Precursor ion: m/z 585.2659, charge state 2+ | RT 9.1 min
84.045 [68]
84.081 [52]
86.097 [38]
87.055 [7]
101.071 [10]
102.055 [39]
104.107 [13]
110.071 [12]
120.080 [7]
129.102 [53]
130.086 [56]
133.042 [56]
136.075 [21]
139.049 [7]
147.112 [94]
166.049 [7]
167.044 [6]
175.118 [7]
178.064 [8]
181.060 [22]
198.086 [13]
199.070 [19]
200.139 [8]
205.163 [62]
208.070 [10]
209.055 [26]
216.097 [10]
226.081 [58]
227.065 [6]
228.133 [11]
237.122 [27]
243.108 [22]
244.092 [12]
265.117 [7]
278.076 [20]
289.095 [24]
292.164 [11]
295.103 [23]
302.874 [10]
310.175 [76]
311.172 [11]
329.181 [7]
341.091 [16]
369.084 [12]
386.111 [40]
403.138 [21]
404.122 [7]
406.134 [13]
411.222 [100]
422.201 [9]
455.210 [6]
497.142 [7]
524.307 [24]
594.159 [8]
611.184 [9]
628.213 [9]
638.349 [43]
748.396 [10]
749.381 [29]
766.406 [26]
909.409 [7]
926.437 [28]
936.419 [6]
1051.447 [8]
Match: ENC[Carbamidomethyl]QNITYK
Estimated confidence: 0.99
Modified residues: carbamidomethylation on C3 | Chemical formula: C48H76N14O18S | Calculated mass: 1168.5183 Da | Cleavages seen: 7 of 8 | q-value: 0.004 | Neutral mass: 1168.517 Da | Residues the ladder does not order: E1-N2
Fragment ions: 84.045 imm. E-H2O | 84.081 imm. K-NH3 | 86.097 imm. L/I | 87.055 imm. N | 101.071 imm. Q | 102.055 a1 | 129.102 y1-H2O | 130.086 y1-NH3 | 133.042 imm. C(cam) | 136.075 imm. Y | 147.112 y1 | 200.139 internal NI-CO | 216.097 a2 | 226.081 b2-H2O | 227.065 b2-NH3 | 228.133 internal NI | 237.122 internal TY-CO | 243.108 internal QN | 244.092 b2 | 265.117 internal TY | 289.095 internal C[Carbamidomethyl]Q | 292.164 y2-H2O | 310.175 y2 | 311.172 internal NIT-H2O | 329.181 internal NIT | 386.111 b3-H2O | 403.138 internal NC[Carbamidomethyl]Q | 404.122 b3 | 411.222 y3 | 455.210 y7-NH3(2+) | 524.307 y4 | 628.213 b5-H2O | 638.349 y5 | 748.396 y6-H2O | 749.381 y6-NH3 | 766.406 y6 | 909.409 y7-NH3 | 926.437 y7

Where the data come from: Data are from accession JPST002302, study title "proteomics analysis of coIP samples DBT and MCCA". Taxon: Mus musculus. Heart lysates in RIPA buffer immunoprecipitated with anti-DBT, anti-MCCA or IgG on protein G beads; tryptic peptides analysed label-free by nanoLC C18 on Q Exactive HF, positive ESI, data-dependent acquisition. Sample conditions: genotype: wild type; treatment: anti-DBT antibody pull-down. Peptides were produced with trypsin as the protease. The data were collected using HCD fragmentation.